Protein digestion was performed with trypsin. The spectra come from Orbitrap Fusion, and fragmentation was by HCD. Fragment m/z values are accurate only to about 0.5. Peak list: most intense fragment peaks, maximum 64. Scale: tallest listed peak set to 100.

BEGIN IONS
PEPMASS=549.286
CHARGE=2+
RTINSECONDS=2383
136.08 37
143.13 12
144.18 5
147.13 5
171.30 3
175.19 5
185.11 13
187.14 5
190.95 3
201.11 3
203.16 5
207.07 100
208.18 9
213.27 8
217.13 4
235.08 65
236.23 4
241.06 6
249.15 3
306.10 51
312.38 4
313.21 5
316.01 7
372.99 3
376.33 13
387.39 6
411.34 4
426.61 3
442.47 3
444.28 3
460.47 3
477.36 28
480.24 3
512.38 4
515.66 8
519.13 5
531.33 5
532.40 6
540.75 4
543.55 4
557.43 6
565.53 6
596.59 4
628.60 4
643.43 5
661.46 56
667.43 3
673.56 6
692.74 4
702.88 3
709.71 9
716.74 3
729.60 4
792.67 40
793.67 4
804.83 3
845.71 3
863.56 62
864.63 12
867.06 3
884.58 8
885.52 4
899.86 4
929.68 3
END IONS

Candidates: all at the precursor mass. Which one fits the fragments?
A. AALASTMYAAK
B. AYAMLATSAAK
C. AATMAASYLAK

Best fit: B
Ion types: b and y; matched: 3 for A, 8 for B and 2 for C.

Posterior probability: 99%
Marked peaks: 207.07 is a2; 235.08 is b2; 863.56 is y9; 661.46 is y7; 306.10 is b3; 792.67 is y8; 136.08 is immonium Y; 477.36 is y5; 376.33 is y4; 864.63 is y9 13C; 532.40 is b5-H2O; 643.43 is y7-H2O; 147.13 is y1; 531.33 is y6-NH3; 217.13 is b2-H2O; 793.67 is y8 13C